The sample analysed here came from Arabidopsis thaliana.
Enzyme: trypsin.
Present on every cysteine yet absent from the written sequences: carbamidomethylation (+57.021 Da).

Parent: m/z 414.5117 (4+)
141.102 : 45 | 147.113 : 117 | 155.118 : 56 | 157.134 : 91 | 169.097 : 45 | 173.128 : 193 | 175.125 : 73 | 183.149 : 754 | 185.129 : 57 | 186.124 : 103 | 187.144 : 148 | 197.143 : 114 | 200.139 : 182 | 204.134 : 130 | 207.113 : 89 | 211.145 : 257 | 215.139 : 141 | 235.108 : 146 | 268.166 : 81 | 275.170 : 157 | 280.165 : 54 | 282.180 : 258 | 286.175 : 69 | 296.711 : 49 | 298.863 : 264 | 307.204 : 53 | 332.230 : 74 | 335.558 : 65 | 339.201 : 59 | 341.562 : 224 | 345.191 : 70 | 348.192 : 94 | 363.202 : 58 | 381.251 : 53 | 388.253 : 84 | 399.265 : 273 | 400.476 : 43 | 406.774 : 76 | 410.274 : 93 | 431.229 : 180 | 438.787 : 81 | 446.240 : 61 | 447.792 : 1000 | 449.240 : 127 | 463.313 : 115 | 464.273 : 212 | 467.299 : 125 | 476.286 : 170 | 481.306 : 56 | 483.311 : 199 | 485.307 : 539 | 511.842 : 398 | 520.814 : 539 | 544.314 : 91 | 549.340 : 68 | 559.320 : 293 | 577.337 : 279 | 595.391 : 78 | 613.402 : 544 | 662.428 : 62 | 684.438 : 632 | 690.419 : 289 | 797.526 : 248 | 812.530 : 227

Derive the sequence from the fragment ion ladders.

The 4+ precursor at m/z 414.5117 corresponds to a neutral mass of 1654.018 Da.

y ladder, starting at 19.018 for water plus a proton, read from the C-terminus:
y1 147.113: +128.095 = K
y2 204.134: +57.021 = G
y3 275.170: +71.036 = A
y4 388.253: +113.083 = L/I
y5 485.307: +97.054 = P
y6 613.402: +128.095 = K
y7 684.438: +71.036 = A
y8 797.526: +113.088 = L/I
What remains between the final y ion and the whole peptide (MH+)? 857.50 = a gap (residues unknown)

b ions in order from the N-terminus, measured from a proton (1.007):
b ion 363.202: +362.195 = a gap (residues unknown)
b ion 476.286: +113.084 = L/I
b ion 577.337: +101.051 = T
b ion 690.419: +113.082 = L/I

Across the two ladders, b 690.419 to the complement of y 797.526: 168.09 = a gap that may be A + P (this step gives no order)

These singly charged ions give only part of the sequence: [362.195]LTL[168.09]LAKPLAGK. Mass does not tell L from I, so L stands for either.

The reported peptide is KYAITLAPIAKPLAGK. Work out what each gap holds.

KYA accounts for the 362.195 gap (calc. 362.195).
AP accounts for the 168.09 gap (calc. 168.090).
Total: 1654.018 Da calculated, 1654.018 Da from the precursor.

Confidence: near certain, 99%
Fragment annotation: [(147.113, "y1"), (204.134, "y2"), (275.170, "y3"), (388.253, "y4"), (485.307, "y5"), (613.402, "y6"), (307.204, "y6++"), (684.438, "y7"), (797.526, "y8"), (399.265, "y8++"), (447.792, "y9++"), (298.863, "y9+++"), (483.311, "y10++"), (363.202, "b3"), (476.286, "b4"), (577.337, "b5"), (690.419, "b6"), (186.124, "y2-H2O"), (345.191, "b3-H2O"), (559.320, "b5-H2O"), (280.165, "b5-H2O++"), (549.340, "a5"), (141.102, "int. AP-CO"), (157.134, "int. AI-CO"), (169.097, "int. AP"), (183.149, "int. PI-CO"), (185.129, "int. AI"), (187.144, "int. IT-CO"), (200.139, "int. AK"), (207.113, "int. YA-CO"), (211.145, "int. PI"), (215.139, "int. IT"), (235.108, "int. YA"), (268.166, "int. AIT-H2O"), (282.180, "int. LAP"), (286.175, "int. AIT"), (339.201, "int. PLAG"), (348.192, "int. YAI"), (410.274, "int. PIAK"), (449.240, "int. YAIT")]